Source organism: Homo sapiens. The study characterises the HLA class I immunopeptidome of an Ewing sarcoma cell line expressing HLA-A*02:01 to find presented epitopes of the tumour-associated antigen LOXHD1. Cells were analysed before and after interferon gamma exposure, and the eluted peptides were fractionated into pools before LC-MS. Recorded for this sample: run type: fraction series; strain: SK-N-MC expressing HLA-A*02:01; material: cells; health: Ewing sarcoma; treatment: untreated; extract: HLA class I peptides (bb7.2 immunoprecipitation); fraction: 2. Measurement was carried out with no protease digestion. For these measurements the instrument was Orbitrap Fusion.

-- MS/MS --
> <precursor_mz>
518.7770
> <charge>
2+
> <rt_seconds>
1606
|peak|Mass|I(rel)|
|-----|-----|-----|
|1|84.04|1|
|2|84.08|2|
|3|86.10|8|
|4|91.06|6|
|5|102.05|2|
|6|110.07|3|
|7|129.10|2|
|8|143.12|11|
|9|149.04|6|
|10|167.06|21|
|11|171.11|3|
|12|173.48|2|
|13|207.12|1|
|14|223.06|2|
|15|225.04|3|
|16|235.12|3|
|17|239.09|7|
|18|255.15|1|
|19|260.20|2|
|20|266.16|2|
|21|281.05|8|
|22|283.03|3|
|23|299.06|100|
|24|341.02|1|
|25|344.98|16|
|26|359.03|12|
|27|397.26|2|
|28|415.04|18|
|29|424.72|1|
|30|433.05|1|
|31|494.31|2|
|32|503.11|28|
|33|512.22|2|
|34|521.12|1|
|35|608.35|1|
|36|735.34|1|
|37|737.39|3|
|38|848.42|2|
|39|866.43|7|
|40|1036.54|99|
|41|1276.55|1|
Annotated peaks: 260.20 is y2; 397.26 is y3; 494.31 is y4; 608.35 is y5; 737.39 is y6; 866.43 is y7; 171.11 is b2; 848.42 is y7-18; 424.72 is y7-18(2+); 143.12 is a2; 1036.54 is p; 84.04 is immonium E-18; 84.08 is immonium K-17; 86.10 is immonium L/I; 102.05 is immonium E; 110.07 is immonium H
Sequences that fit:
- GLEENPHKL, 90%
Molecular formula: C45H73N13O15
Mass error: +4.4 ppm
Explained intensity: 38%
Bonds covered: 6 of 8
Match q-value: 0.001
Protein's organism: Homo sapiens
Precursor neutral mass: 1035.539 Da
Residues the ladder does not order: G1-L2, K8-L9